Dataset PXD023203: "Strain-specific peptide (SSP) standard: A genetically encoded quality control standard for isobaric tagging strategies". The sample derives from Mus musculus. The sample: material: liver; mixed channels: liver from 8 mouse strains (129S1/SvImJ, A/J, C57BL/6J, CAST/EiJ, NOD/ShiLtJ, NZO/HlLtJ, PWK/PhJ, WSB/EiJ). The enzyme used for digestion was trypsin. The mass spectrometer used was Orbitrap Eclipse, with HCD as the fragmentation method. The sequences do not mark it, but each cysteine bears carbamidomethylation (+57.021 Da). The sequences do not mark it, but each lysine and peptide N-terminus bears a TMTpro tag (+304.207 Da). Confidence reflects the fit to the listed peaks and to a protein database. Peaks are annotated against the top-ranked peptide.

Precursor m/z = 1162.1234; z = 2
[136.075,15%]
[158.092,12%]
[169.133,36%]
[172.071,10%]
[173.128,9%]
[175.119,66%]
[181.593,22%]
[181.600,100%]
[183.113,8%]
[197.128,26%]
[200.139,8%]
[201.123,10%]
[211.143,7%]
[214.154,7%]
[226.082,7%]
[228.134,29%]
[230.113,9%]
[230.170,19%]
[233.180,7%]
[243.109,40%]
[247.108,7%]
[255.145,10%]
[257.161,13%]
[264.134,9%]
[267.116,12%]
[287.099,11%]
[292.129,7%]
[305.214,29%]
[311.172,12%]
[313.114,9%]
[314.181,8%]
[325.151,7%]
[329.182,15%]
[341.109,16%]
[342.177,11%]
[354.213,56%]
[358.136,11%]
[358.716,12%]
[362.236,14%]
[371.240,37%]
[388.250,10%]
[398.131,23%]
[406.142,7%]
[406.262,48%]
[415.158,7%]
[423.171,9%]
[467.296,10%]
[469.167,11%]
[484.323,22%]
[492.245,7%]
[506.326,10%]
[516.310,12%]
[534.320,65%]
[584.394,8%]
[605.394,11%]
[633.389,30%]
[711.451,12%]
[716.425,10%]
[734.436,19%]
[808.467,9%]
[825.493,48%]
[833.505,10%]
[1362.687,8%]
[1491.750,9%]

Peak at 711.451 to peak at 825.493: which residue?
Spacing 114.042 -> asparagine (N), residue mass 114.043.

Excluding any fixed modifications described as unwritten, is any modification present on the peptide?
The answer is no.

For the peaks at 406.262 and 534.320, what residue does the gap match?
Between the peaks lies a gap of 128.058, matching glutamine (Q), for which the residue mass is 128.059.

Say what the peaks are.
175.119 is y1 | 371.240 is y3 | 484.323 is y4 | 711.451 is y7 | 825.493 is y8 | 1362.687 is y12 | 406.262 is b1 | 534.320 is b2 | 633.389 is b3 | 734.436 is b4 | 833.505 is b5 | 158.092 is y1-NH3 | 257.161 is y2-NH3 | 354.213 is y3-NH3 | 467.296 is y4-NH3 | 808.467 is y8-NH3 | 516.310 is b2-H2O | 716.425 is b4-H2O | 506.326 is a2 | 605.394 is a3 | 169.133 is int PV-CO | 172.071 is int NG | 173.128 is int VT-CO | 183.113 is int VT-H2O | 197.128 is int PV | 200.139 is int QV-CO | 201.123 is int VT | 211.143 is int IP | 228.134 is int QV | 243.109 is int NGA | 264.134 is int QY-CO | 287.099 is int DNG | 292.129 is int QY | 311.172 is int QVT-H2O | 329.182 is int QVT | 342.177 is int NGAV | 358.136 is int QDN | 415.158 is int QDNG | 423.171 is int QYM | 492.245 is int TVQY | 136.075 is imm(Y) | 305.214 is tag ion

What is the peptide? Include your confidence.
TQVTVQYMQDNGAVIPVR
Conf.: near certain, 99%

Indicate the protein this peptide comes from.
S-adenosylmethionine synthase isoform type-1 (Mat1a, Q91X83), residues 183 to 200.

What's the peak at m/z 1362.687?
m/z 1362.687 is assigned as y12, that is, the last 12 residues (YMQDNGAVIPVR), charge 1+.

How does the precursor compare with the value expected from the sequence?
With a calculated m/z of 1162.1236, the error comes to -0.2 ppm.

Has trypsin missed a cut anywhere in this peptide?
None present.